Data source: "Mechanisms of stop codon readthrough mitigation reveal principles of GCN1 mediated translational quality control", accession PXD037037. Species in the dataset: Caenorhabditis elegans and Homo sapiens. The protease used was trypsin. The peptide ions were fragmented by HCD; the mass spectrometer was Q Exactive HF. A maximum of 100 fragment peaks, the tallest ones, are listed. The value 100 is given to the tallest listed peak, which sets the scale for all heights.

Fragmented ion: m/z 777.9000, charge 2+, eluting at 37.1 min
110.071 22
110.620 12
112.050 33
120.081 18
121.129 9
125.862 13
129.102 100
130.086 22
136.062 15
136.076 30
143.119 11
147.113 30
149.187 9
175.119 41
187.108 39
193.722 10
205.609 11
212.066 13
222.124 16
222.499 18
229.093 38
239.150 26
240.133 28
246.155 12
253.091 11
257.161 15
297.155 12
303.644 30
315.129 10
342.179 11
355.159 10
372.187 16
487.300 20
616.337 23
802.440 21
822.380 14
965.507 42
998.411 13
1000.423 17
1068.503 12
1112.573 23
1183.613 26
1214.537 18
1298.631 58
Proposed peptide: KQDAFYK[+58.0055]EQLAR
Confidence in the match: likely, 75%
Competing matches: another sequence or form (unlikely, 25%)
Measured neutral mass: 1553.785 Da
Assignments: Imm-F 120.081 | Imm-Y 136.076 | y1 175.119 | b2-H2O 239.150 | b2-NH3 240.133 | y2 246.155 | b2 257.161 | internal QDA 315.129 | b3-NH3 355.159 | b3 372.187 | y4 487.300 | y5 616.337 | y6 802.440 | y7 965.507 | b8 1068.503 | y8 1112.573 | y9 1183.613 | y10 1298.631